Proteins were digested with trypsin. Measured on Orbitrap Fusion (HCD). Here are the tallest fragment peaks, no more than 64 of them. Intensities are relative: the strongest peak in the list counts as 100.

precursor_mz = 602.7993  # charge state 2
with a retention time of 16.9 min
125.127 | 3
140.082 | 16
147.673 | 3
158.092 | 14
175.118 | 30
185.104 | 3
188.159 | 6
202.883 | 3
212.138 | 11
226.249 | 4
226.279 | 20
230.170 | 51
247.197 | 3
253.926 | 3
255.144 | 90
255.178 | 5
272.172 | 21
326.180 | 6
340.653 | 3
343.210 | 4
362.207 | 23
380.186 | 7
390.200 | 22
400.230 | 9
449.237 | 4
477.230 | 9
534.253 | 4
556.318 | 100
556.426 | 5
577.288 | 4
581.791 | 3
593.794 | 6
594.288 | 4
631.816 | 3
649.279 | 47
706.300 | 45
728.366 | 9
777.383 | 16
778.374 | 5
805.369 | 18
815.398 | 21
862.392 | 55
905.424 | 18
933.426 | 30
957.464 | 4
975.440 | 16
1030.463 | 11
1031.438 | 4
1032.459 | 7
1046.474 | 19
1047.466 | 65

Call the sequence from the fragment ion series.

Given a precursor m/z of 602.7993 and a charge of 2+, the neutral mass equals 1203.584 Da.

y-ion series, C-terminus onward, starting at 19.018 (water plus a proton):
y1 175.118: +156.100 = R
y2 272.172: +97.054 = P
y3 343.210: +71.038 = A
y4 400.230: +57.020 = G
y? 556.318: +156.088 = a mass that would fit R, or G + V
y? 728.366: +172.048 = a mass that would fit D + G
y? 815.398: +87.032 = S
What is left from the last y ion to MH+: 389.19 = C(+57.02) with the terminal +229.16

b ladder (N-terminus first), start = proton (1.007):
b1 390.200: +389.193 = C(+57.02) with the terminal +229.16
b2 477.230: +87.030 = S
b3 534.253: +57.023 = G
b4 649.279: +115.026 = D
b5 706.300: +57.021 = G
b6 805.369: +99.069 = V
b7 862.392: +57.023 = G
b8 933.426: +71.034 = A
Delta (MH+ - H2O - last b): 253.15 = a mass that would fit P + R

The peptide matched here is (+229.16)-C(+57.02)SGDGVGAPR; its mass is calculated as 1203.587 Da.

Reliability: almost certain, 99%
Assignments: y(1)-NH3 (158.09), y(1) (175.12), intact tag (230.17), y(2)-NH3 (255.14), y(2) (272.17), y(3)-NH3 (326.18), y(3) (343.21), a(1) (362.21), b(1) (390.20), y(4) (400.23), a(2) (449.24), b(2) (477.23), b(3) (534.25), y(6) (556.32), precursor-H2O^2+ (593.79), precursor-NH3^2+ (594.29), b(4) (649.28), b(5) (706.30), y(8) (728.37), b(6) (805.37), y(9) (815.40), b(7) (862.39), b(8) (933.43)